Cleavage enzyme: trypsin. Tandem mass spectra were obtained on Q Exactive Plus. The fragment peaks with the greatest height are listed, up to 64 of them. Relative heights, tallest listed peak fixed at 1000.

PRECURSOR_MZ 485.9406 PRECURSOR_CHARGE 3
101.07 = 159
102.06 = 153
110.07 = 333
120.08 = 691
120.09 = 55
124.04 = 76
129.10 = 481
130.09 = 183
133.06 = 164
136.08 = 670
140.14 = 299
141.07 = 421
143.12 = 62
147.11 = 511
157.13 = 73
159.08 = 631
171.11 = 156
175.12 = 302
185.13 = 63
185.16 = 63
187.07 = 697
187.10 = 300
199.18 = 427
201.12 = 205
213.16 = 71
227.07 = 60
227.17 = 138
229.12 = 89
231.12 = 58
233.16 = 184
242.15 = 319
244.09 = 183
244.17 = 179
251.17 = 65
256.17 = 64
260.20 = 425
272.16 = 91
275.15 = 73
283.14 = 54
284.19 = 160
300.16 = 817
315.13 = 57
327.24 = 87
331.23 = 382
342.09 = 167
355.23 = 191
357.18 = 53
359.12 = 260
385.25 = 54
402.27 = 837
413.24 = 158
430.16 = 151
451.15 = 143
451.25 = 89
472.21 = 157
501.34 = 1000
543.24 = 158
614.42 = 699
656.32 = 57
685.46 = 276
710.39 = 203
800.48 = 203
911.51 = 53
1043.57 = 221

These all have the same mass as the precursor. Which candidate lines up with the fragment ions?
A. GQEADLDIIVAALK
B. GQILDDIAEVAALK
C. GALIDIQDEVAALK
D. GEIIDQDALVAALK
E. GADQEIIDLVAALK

Answer: D
Matched ions (b and y): 8 for A, 6 for B, 8 for C, 14 for D and 8 for E.

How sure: 99%
Identified fragments:
| m/z | ion |
|---|---|
| 101.07 | Imm-Q |
| 102.06 | Imm-E |
| 129.10 | y1-H2O |
| 130.09 | y1-NH3 |
| 143.12 | int. VA-CO |
| 147.11 | y1 |
| 157.13 | int. AL-CO |
| 159.08 | a2 |
| 171.11 | int. VA |
| 185.13 | int. AL |
| 185.16 | int. LV-CO |
| 187.07 | b2 |
| 199.18 | int. II-CO |
| 201.12 | int. ID-CO |
| 213.16 | int. LV |
| 227.17 | int. II |
| 229.12 | int. ID |
| 242.15 | int. VAA |
| 244.09 | int. DQ |
| 251.17 | y5^2+ |
| 256.17 | int. AAL |
| 260.20 | y2 |
| 272.16 | a3 |
| 284.19 | int. ALV |
| 300.16 | b3 |
| 315.13 | int. QDA |
| 331.23 | y3 |
| 355.23 | int. ALVA |
| 357.18 | int. IDQ |
| 359.12 | int. DQD |
| 385.25 | y4-NH3 |
| 402.27 | y4 |
| 413.24 | b4 |
| 430.16 | int. DQDA |
| 472.21 | int. IDQD |
| 501.34 | y5 |
| 614.42 | y6 |
| 656.32 | b6 |
| 685.46 | y7 |
| 800.48 | y8 |
| 911.51 | y9-NH3 |
| 1043.57 | y10 |